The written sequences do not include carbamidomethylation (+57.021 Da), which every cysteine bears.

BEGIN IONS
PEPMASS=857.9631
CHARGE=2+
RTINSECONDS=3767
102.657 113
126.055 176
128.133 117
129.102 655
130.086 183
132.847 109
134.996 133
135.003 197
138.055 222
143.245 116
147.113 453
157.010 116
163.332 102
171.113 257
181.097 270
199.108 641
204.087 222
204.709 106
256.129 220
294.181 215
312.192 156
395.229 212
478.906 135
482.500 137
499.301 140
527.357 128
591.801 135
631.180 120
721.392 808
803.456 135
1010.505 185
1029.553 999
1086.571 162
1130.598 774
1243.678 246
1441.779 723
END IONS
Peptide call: SSVPTITPECRQVLK
Estimated probability: 0.90
Elemental formula: C73H127N21O24S | Theoretical neutral mass: 1713.9084 Da | Precursor mass error: +1.9 ppm | Intensity explained: 69% | Cleavages seen: 6 of 14 | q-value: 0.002 | Protein match: Secretogranin-1 (Chgb, P16014) | Residues: 48-62 | Taxon: Mus musculus | Stretches of unproven order: S1-V3, P4-T5, P8-E9, C10-L14
Ion assignments:
129.10  y1-H2O
130.09  y1-NH3
147.11  y1
171.11  internal PT-CO
181.10  internal PT-H2O
199.11  internal PT
256.13  b3-H2O
294.18  internal PTI-H2O
312.19  internal PTI
721.39  y12^2+
803.46  y6
1029.55  y8
1130.60  y9
1243.68  y10
1441.78  y12

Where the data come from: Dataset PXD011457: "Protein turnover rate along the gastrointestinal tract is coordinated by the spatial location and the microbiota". Source organism: Mus musculus. Recorded for this sample: fraction: SAX fraction pH 11. Proteolytic enzyme: trypsin. Fragmentation | HCD.